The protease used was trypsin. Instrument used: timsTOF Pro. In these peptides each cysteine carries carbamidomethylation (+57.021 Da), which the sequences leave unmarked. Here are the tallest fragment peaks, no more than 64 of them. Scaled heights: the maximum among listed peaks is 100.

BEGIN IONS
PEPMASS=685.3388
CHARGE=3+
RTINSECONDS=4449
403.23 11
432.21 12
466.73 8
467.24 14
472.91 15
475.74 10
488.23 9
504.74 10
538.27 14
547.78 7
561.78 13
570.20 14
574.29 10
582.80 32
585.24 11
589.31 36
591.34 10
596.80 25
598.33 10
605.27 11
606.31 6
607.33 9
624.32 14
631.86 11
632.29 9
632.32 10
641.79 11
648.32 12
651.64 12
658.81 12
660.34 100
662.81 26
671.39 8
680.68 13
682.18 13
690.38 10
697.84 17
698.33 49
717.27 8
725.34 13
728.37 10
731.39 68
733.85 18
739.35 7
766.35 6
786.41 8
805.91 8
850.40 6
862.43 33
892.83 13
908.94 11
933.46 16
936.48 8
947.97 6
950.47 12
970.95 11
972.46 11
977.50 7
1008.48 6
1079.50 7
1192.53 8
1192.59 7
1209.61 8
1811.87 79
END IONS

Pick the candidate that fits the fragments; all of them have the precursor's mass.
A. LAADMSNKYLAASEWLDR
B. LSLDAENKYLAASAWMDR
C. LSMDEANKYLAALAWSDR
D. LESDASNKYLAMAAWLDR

LESDASNKYLAMAAWLDR, choice D.

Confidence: secure, 99%
Assignments: y3 403.23, y8^2+ 467.24, b9^2+ 504.74, b6-H2O 585.24, y4 589.31, b11^2+ 596.80, y5 660.34, b13^2+ 697.84, y6 731.39, y7 862.43, y8 933.46, y17^2+ 970.95, b9 1008.48, b11 1192.59, y10 1209.61, y16 1811.87